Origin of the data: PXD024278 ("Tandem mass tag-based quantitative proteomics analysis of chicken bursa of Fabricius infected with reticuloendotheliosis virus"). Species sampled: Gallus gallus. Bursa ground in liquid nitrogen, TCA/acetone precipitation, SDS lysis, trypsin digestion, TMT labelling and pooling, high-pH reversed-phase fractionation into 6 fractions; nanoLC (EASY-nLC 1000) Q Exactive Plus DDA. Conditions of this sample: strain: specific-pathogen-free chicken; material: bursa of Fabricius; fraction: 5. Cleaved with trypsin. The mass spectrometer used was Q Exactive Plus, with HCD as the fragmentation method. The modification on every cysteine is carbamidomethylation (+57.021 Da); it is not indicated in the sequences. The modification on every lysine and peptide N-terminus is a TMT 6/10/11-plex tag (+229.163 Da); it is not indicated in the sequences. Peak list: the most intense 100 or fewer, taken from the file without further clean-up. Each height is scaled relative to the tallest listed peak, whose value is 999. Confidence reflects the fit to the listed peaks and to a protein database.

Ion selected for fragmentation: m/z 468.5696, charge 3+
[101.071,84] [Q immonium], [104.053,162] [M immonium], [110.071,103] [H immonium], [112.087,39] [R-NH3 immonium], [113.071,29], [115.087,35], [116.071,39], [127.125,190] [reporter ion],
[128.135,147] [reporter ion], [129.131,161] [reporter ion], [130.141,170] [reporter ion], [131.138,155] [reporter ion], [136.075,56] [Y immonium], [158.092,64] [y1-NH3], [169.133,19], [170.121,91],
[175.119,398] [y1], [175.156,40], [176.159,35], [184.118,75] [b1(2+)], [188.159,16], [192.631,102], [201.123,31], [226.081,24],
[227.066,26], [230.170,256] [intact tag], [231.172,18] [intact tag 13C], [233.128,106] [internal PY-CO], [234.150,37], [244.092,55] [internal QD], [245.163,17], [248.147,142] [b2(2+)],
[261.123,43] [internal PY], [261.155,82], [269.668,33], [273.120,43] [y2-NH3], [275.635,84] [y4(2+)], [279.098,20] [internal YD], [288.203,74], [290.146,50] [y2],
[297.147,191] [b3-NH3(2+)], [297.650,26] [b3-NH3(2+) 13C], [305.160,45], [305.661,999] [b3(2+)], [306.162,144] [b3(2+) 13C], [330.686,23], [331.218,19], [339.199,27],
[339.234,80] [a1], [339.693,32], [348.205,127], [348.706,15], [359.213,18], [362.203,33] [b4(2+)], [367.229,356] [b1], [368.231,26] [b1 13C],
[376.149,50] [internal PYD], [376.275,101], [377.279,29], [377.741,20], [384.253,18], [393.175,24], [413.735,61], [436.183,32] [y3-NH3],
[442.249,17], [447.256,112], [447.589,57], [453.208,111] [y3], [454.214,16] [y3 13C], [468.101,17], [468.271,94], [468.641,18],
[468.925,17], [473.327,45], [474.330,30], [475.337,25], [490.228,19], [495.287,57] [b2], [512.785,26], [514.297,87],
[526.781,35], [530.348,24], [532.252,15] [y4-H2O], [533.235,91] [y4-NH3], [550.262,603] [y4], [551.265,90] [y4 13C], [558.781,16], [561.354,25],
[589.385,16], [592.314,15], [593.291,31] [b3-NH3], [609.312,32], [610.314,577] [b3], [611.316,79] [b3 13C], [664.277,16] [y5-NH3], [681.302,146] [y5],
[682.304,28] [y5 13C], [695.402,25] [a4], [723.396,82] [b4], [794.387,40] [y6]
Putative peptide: HQDIMPYDR
How sure: 99%
Runners-up: nothing close
Modifications: only the fixed ones
Molecular formula: C58[13C]4H95N16[15N]O18S
Backbone bonds with an ion: 8 of 8
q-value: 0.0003
Taxon: Gallus gallus
Stretches of unproven order: none